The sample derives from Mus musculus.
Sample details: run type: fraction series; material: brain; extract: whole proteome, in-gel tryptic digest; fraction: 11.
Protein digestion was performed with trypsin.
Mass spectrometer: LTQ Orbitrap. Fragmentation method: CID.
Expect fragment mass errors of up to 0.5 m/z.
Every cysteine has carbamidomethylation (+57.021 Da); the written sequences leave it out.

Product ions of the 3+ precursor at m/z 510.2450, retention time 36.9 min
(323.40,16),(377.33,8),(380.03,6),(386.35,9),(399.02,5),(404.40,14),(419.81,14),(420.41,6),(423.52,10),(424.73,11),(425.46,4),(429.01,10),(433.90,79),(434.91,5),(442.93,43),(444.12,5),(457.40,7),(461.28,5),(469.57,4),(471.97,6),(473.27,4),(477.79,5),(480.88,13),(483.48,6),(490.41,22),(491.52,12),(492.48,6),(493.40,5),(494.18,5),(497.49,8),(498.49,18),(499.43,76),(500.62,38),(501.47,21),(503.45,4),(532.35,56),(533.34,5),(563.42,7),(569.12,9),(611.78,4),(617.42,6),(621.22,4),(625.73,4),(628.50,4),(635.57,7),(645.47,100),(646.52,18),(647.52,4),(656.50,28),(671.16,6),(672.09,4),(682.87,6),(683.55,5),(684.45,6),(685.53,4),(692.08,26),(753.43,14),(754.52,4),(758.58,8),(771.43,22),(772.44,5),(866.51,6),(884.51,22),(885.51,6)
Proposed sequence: HGASSEDSLLQDAAK (prob. 0.99)
Calculated monoisotopic mass: 1527.7165 Da
Precursor mass error: -2.2 ppm
Cleavages seen: 8 of 14
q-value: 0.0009
Taxon: Mus musculus
Termini: one end was not made by the enzyme
Fragment annotation:
(323.40,16) y6^2+,(377.33,8) ?,(380.03,6) ?,(386.35,9) b8^2+ or y4-H2O,(399.02,5) ?,(404.40,14) y4,(419.81,14) ?,(420.41,6) ?,(423.52,10) y8^2+,(424.73,11) ?,(425.46,4) ?,(429.01,10) ?,(433.90,79) b9-H2O^2+,(434.91,5) ?,(442.93,43) b9^2+,(444.12,5) ?,(457.40,7) ?,(461.28,5) ?,(469.57,4) ?,(471.97,6) ?,(473.27,4) ?,(477.79,5) ?,(480.88,13) y9^2+,(483.48,6) ?,(490.41,22) b10-H2O^2+,(491.52,12) ?,(492.48,6) ?,(493.40,5) ?,(494.18,5) ?,(497.49,8) ?,(498.49,18) ?,(499.43,76) b10^2+,(500.62,38) ?,(501.47,21) ?,(503.45,4) ?,(532.35,56) y5,(533.34,5) y5 isotope,(563.42,7) b11^2+,(569.12,9) ?,(611.78,4) ?,(617.42,6) ?,(621.22,4) ?,(625.73,4) ?,(628.50,4) ?,(635.57,7) ?,(645.47,100) y6,(646.52,18) y6 isotope,(647.52,4) ?,(656.50,28) b13^2+,(671.16,6) ?,(672.09,4) ?,(682.87,6) ?,(683.55,5) ?,(684.45,6) b7,(685.53,4) ?,(692.08,26) b14^2+,(753.43,14) b8-H2O,(754.52,4) b8-H2O isotope,(758.58,8) y7,(771.43,22) b8,(772.44,5) b8 isotope,(866.51,6) b9-H2O,(884.51,22) b9,(885.51,6) b9 isotope